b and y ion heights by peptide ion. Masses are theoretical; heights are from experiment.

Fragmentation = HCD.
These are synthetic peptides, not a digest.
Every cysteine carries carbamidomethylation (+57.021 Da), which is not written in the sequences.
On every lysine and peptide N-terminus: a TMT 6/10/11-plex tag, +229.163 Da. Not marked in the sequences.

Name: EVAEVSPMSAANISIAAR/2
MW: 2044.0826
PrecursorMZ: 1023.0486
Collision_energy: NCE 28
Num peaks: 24
175.119 180 y1
246.156 40 y2
317.193 140 y3
359.213 500 b1
430.277 130 y4
458.281 490 b2
517.309 140 y5
529.318 410 b3
658.361 789 b4
744.436 50 y7
757.429 959 b5
815.473 90 y8
844.461 949 b6
886.510 60 y9
973.543 110 y10
1072.555 90 b8
1201.636 869 y12
1288.668 999 y13
1301.661 70 b11
1387.736 360 y14
1516.779 150 y15
1528.788 70 b13
1587.816 250 y16
1686.884 90 y17

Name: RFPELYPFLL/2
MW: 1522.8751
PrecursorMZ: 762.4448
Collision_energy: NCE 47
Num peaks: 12
132.102 75 y1
245.186 151 y2
386.271 698 b1
436.763 415 b5++
518.295 302 b6++
533.340 151 b2
566.821 151 b7++
630.393 38 b3
759.435 999 b4
872.519 358 b5
991.550 75 y8
1035.583 170 b6

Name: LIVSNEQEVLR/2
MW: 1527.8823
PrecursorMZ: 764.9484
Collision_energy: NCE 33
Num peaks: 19
175.119 460 y1
288.203 100 y2
343.254 999 b1
387.271 240 y3
456.338 779 b2
516.314 60 y4
555.407 519 b3
642.439 160 b4
644.373 310 y5
773.415 70 y6
885.524 370 b6
887.458 120 y7
974.490 569 y8
1013.583 130 b7
1073.559 809 y9
1142.625 440 b8
1186.643 989 y10
1241.694 220 b9
1354.778 160 b10

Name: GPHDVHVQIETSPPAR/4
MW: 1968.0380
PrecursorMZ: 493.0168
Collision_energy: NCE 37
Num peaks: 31
172.108 10 y3++
175.119 180 y1
220.634 280 y4++
246.156 30 y2
261.155 40 b3++
264.150 10 y5++
287.192 50 b1
291.491 30 b6+++
318.669 150 b4++
324.514 20 b7+++
343.209 509 y3
367.200 320 b8+++
368.203 90 b5++
384.244 30 b2
404.894 20 b9+++
436.732 999 b6++
440.262 749 y4
447.909 20 b10+++
486.267 470 b7++
521.303 30 b3
527.294 220 y5
550.296 699 b8++
606.838 120 b9++
628.341 260 y6
636.330 270 b4
671.359 80 b10++
735.399 200 b5
757.384 70 y7
870.468 30 y8
872.458 40 b6
971.526 30 b7

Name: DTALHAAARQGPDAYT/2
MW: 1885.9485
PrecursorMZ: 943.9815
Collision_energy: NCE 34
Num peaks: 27
345.197 200 b1
446.245 130 b2
490.772 30 b8++
517.282 280 b3
566.246 10 y5
568.822 90 b9++
623.267 10 y6
630.366 290 b4
632.852 40 b10++
661.362 30 b11++
709.889 20 b12++
767.402 999 b13++
771.887 10 y15++
802.921 110 b14++
838.462 90 b6
884.452 140 b15++
907.427 30 y8
909.499 60 b7
978.464 40 y9
980.536 40 b8
1049.501 70 y10
1120.538 130 y11
1136.637 20 b9
1257.597 150 y12
1370.681 40 y13
1441.718 30 y14
1542.766 70 y15

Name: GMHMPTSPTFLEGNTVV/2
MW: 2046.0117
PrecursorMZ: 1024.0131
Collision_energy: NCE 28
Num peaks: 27
217.155 33 y2
287.192 16 b1
418.232 49 b2
555.291 311 b3
585.286 131 b9++
618.309 49 y6
658.820 442 b10++
686.332 917 b4
715.362 590 b11++
731.393 49 y7
779.883 999 b12++
783.384 16 b5
808.394 393 b13++
865.416 884 b14++
878.462 16 y8
884.432 180 b6
915.939 999 b15++
965.474 426 b16++
971.464 360 b7
1076.562 65 y10
1163.594 33 y11
1169.564 82 b9
1316.633 180 b10
1361.695 98 y13
1429.717 164 b11
1558.760 98 b12
1615.781 33 b13